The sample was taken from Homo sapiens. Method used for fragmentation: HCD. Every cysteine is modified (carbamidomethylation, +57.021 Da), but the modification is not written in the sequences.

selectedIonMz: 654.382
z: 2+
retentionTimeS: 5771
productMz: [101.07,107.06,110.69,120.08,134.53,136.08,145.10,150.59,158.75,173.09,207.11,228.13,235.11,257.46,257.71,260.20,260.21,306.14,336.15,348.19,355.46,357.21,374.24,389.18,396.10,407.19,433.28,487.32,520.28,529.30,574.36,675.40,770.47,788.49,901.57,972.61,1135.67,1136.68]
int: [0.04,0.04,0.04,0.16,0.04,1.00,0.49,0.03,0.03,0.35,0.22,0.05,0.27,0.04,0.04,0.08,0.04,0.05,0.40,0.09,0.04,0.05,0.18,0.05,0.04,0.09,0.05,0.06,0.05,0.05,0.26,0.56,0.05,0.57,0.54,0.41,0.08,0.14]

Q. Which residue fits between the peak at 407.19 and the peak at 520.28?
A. The observed gap, 113.09, agrees with the residue mass of leucine or isoleucine (L/I), 113.08.

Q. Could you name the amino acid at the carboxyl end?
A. Lysine (K).

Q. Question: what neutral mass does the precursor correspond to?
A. Multiplying (m/z − 1.00728) by 2 gives a neutral mass of 1306.749 Da.

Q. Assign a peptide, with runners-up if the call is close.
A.
- TAYALLTSLNLK: 99%

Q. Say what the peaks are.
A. 260.20 y(2) +LK, 374.24 y(3) +N, 487.32 y(4) +L, 574.36 y(5) +S, 675.40 y(6) +T, 788.49 y(7) +L, 901.57 y(8) +L, 972.61 y(9) +A, 1135.67 y(10) +Y, 173.09 b(2) +TA, 336.15 b(3) +Y, 407.19 b(4) +A, 520.28 b(5) +L, 357.21 y(3)-17, 770.47 y(7)-18, 389.18 b(4)-18, 145.10 a(2), 207.11 internal AY-28, 228.13 internal LN, 235.11 internal AY, 306.14 internal AYA, 348.19 internal YAL, 136.08 Y immonium

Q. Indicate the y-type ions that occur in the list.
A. y2, y3, y4, y5, y6, y7, y8, y9 and y10.

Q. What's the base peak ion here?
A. The peak at m/z 136.08 comes from Y immonium, that is, the immonium ion of tyrosine.

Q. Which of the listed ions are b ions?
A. b2, b3, b4 and b5.

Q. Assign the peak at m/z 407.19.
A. m/z 407.19 is assigned as b(4), that is, the first 4 residues (TAYA), charge 1+.